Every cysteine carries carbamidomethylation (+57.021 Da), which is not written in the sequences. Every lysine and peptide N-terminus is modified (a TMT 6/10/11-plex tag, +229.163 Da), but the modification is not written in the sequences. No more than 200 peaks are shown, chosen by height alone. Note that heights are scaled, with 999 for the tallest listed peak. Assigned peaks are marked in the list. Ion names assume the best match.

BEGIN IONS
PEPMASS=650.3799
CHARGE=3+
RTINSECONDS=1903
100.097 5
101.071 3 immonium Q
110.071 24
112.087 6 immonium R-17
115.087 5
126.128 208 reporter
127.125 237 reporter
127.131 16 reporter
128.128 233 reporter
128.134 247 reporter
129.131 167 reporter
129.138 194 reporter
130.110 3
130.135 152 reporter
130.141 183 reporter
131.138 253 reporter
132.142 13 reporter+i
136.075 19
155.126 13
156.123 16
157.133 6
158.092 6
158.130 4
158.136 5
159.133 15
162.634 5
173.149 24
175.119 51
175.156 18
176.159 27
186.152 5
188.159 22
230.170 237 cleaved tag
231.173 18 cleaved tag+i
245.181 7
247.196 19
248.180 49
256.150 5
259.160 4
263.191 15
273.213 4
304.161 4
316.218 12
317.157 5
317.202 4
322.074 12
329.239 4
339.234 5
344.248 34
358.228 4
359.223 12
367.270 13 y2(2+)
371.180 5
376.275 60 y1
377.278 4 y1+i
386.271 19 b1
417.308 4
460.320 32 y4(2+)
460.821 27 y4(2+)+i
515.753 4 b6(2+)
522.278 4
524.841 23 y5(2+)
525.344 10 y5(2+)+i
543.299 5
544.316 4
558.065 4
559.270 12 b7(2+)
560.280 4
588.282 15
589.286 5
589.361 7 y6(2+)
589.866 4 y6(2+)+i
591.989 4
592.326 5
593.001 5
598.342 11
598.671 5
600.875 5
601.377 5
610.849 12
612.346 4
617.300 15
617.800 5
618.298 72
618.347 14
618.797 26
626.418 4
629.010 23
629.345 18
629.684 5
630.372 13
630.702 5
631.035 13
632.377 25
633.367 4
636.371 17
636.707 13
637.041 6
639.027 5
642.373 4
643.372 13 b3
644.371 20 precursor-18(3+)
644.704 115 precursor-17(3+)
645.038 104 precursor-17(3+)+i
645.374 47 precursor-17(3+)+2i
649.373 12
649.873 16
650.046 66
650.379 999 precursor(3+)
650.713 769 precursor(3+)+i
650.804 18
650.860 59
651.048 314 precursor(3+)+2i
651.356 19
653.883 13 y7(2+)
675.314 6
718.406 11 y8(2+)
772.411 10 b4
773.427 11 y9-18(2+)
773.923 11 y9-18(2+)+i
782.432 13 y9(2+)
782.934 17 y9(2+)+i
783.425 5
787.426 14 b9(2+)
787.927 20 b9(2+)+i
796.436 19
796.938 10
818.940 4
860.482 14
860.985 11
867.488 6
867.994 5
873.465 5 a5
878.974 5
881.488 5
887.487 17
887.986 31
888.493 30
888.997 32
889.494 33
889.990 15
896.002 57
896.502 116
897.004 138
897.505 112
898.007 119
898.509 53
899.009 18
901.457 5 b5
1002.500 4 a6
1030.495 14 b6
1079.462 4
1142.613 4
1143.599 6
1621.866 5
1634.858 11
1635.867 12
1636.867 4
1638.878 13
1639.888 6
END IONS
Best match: RQEEEESVKK
How sure: 0.99
Cleavages seen: 9 of 9; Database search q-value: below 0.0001; Source protein: YTH domain-containing family protein 2 (Ythdf2, Q91YT7); Location: 563-572; Protein's organism: Mus musculus; Neutral mass: 1948.118 Da

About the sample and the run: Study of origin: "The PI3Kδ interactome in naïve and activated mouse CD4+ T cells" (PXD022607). The sample was obtained from Mus musculus. Recorded for this sample: material: CD4+ T cell blasts; extract: streptavidin affinity purification; mixed: p110δ-AviTag vs control pull-down, unstimulated vs TCR-stimulated. Peptides were produced with trypsin as the protease. The spectra come from Q Exactive Plus, and fragmentation was by HCD.